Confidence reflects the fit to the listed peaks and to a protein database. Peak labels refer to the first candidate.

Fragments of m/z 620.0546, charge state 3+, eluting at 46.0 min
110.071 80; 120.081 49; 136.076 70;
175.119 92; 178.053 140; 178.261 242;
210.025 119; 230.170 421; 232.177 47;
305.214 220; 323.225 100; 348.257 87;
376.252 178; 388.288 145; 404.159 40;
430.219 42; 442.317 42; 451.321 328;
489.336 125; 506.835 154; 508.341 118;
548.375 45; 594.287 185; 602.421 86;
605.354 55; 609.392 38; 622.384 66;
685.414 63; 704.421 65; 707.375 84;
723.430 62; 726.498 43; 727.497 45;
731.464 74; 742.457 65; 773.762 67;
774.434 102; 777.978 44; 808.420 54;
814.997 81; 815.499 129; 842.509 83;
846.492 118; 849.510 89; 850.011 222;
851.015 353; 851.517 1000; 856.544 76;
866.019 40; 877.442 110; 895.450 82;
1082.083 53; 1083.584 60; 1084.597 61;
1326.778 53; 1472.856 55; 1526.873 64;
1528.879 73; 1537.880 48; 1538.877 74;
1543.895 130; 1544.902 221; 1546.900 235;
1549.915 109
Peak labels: 451.321 y1; 305.214 intact tag; 376.252 b1; 506.835 y3++; 489.336 b2; 846.492 b5; 348.257 a1; 602.421 b3; 731.464 b4; 704.421 b7++; 685.414 y6++; 442.317 y2++
Proposed peptides:
- [+304.2071]-ALLEN[+0.9840]EK[+304.2071]K[+304.2071]	99%
Modifications: a TMTpro tag on the N-terminus, deamidation on N5, a TMTpro tag on K7 and a TMTpro tag on K8
Elemental formula: C65[13C]21H147N13[15N]6O24
Error: +1.4 ppm
Cleavages seen: 7 of 7
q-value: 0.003
Observed mass: 1857.142 Da

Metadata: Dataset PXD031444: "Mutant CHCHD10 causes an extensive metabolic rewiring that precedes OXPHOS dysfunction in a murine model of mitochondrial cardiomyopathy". Sample: Mus musculus. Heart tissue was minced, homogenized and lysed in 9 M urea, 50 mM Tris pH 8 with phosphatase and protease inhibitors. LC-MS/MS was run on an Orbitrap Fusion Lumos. The sample: material: heart. Digestion: trypsin. Instrument and fragmentation method: Orbitrap Fusion Lumos, HCD.